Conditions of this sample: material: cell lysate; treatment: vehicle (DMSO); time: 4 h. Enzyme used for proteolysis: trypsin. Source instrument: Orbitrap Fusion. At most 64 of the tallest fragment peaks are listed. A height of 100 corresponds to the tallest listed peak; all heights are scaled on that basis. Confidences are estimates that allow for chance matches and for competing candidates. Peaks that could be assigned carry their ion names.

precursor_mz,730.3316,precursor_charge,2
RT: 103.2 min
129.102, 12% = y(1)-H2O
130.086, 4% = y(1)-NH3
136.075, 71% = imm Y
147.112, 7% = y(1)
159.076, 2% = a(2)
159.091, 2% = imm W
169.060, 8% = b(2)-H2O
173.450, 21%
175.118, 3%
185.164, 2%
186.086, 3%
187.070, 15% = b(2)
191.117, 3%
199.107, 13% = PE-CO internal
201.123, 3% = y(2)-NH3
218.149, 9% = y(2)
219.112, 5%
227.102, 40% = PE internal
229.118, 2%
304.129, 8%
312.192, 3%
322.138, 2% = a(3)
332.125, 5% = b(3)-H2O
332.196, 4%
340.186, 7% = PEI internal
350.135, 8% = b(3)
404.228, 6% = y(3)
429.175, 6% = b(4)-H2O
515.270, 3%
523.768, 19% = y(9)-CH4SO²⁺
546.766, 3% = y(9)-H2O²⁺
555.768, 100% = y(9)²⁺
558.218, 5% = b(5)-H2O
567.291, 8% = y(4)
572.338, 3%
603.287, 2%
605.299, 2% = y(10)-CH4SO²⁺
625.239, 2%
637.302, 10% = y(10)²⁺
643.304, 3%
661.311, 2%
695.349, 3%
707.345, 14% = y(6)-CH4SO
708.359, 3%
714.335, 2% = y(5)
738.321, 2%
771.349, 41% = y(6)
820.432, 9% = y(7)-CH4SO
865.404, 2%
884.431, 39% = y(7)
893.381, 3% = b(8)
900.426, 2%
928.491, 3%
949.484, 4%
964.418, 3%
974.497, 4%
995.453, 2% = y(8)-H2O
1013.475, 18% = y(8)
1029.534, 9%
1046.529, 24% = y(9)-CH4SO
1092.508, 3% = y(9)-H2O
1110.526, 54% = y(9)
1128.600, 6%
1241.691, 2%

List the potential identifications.
* EGYPEIGM[Oxidation]YWAK, 99%

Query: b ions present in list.
b2, b3 and b8.